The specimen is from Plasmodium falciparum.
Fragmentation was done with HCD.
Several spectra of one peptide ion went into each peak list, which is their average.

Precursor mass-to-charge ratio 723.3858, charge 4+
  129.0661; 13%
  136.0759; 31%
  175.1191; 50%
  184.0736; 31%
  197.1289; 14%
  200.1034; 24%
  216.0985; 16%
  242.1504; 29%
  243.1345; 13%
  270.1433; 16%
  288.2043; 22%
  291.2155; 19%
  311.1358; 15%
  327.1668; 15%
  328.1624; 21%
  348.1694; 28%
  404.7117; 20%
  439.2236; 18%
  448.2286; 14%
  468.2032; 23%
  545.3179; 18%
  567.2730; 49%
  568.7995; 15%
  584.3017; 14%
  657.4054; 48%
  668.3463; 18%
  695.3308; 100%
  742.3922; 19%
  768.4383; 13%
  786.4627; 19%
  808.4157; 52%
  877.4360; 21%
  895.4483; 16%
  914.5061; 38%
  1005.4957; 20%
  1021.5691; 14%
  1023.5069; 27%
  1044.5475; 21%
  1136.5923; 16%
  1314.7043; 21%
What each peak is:
175.1191,y1
288.2043,y2
657.4054,y5
914.5061,y7
1314.7043,y11
468.2032,b2
567.2730,b3
695.3308,b4
808.4157,b5
895.4483,b6
1023.5069,b7
1136.5923,b8
768.4383,y6-NH3
877.4360,b6-H2O
1005.4957,b7-H2O
200.1034,int. QA
216.0985,int. SQ
242.1504,int. QL
243.1345,int. LE
328.1624,int. QAQ
136.0759,imm. Y
Suggested sequence: [iTRAQ4plex]-YC[Carbamidomethyl]VQLSQIQAQISALEEQLQQIR [high, 99%]
PTMs: an iTRAQ 4-plex tag on the N-terminus and carbamidomethylation on C2; Molecular formula: C122[13C]3H208N35[15N]O40S; Theoretical neutral mass: 2889.5140 Da; Backbone bonds with an ion: 12 of 22; Order not fixed by the main ion series: Y1-C2, Q9-I12, S13-E16, E17-Q18, L19-Q21